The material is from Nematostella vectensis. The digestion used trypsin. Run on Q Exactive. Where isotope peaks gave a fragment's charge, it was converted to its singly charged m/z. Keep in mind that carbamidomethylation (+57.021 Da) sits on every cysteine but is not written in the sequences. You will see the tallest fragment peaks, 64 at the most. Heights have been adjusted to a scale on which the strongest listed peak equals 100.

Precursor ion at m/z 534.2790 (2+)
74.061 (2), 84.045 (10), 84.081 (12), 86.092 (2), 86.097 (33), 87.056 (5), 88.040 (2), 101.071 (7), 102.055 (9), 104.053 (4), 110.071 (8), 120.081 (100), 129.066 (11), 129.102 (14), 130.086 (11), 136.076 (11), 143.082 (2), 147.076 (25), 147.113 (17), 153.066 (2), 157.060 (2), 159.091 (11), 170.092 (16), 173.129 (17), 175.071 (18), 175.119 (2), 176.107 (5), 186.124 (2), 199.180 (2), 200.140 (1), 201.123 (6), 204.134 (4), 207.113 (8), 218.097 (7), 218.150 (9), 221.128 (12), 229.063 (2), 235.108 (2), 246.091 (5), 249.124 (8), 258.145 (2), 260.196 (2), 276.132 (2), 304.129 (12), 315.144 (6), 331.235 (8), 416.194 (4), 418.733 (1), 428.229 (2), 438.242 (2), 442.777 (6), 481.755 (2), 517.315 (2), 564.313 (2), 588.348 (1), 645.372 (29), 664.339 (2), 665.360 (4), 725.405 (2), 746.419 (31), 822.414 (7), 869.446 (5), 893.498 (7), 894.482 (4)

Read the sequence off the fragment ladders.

Precursor (2+) at m/z 534.2790: neutral mass 1066.543 Da.

The y ions, taken from the C-terminus, build up from water plus a proton (19.018):
y1 147.113: +128.095 = K
y2 218.150: +71.037 = A
y3 331.235: +113.085 = L/I
y4 517.315: +186.080 = W
y5 588.348: +71.033 = A
y6 645.372: +57.024 = G
y7 746.419: +101.047 = T
y8 893.498: +147.079 = F
From: last y ion; to: whole peptide (MH+); difference: 174.05 = perhaps S + S

From these steps alone: {174.05}FTGAWLAK. Leu and Ile weigh the same, so both are written L.

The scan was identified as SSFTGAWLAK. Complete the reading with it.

The gap of 174.05 is SS, calculated 174.064.
Peptide mass: 1066.545 Da (calculated).

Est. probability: 0.99
What each peak is: imm F = 120.081; imm L/I = 86.097; y_7 = 746.419; y_6 = 645.372; a_2 = 147.076; b_2 = 175.071; y_1 = 147.113; y_1-H2O = 129.102; b_3-H2O = 304.129; imm K-NH3 = 84.081; int(FT-CO) = 221.128; y_1-NH3 = 130.086; imm W = 159.091; int(GA) = 129.066; y_2 = 218.150; y_3 = 331.235; int(SF-CO) = 207.113; int(FT) = 249.124; y_8 = 893.498; int(GA-CO) = 101.071; int(GAW) = 315.144; y_2-NH3 = 201.123; int(TGAW) = 416.194; y_8-H2O^2 = 438.242; y_4 = 517.315; y_9-H2O^2 = 481.755; b_2-H2O = 157.060; int(GAWL) = 428.229; int(SF) = 235.108; imm T = 74.061; y_2-H2O = 200.140; y_5 = 588.348